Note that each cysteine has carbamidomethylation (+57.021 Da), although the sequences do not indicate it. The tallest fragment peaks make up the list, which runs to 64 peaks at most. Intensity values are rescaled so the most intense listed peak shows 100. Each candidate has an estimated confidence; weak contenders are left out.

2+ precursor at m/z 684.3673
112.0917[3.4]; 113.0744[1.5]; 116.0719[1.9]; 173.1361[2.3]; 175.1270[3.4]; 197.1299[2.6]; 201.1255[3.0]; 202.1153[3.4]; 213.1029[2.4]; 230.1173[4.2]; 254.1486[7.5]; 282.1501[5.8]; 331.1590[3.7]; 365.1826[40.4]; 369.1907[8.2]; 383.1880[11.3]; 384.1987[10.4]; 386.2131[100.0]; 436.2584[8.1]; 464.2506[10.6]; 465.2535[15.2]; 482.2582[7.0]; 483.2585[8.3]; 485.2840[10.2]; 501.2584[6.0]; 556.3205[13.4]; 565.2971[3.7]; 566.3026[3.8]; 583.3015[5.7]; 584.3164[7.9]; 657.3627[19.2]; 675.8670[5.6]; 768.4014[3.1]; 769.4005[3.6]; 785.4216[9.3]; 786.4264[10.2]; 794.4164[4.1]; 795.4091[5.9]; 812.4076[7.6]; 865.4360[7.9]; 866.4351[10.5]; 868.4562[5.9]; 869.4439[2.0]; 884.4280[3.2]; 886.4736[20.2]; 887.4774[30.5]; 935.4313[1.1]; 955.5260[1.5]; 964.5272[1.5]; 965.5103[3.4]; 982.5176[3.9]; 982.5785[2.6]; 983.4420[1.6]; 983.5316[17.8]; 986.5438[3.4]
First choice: (pyro)-QGITVTQTAVPGGR (99%)
Calculated monoisotopic mass: 1366.7205 Da
Precursor mass error: -0.3 ppm
Share of listed intensity explained: 66%
Backbone bonds with an ion: 8 of 13
Neutral mass: 1366.720 Da
Residues the ladder does not order: Q1-I3, P11-R14
Fragment assignments: 386.2131 (y4) | 485.2840 (y5) | 556.3205 (y6) | 657.3627 (y7) | 785.4216 (y8) | 886.4736 (y9) | 282.1501 (b3) | 383.1880 (b4) | 482.2582 (b5) | 583.3015 (b6) | 812.4076 (b8) | 982.5176 (b10) | 369.1907 (y4-NH3) | 768.4014 (y8-NH3) | 868.4562 (y9-H2O) | 869.4439 (y9-NH3) | 365.1826 (b4-H2O) | 464.2506 (b5-H2O) | 565.2971 (b6-H2O) | 794.4164 (b8-H2O) | 865.4360 (b9-H2O) | 866.4351 (b9-NH3) | 964.5272 (b10-H2O) | 965.5103 (b10-NH3) | 254.1486 (a3) | 675.8670 (prec-NH3^2) | 331.1590 (int. TQT)

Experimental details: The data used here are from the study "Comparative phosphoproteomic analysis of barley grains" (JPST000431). Sample details: organism: Hordeum vulgare; material: seed embryo; extract: phosphopeptide enrichment (HAMMOC). For digestion, trypsin was used. The measurements were made on TripleTOF 5600.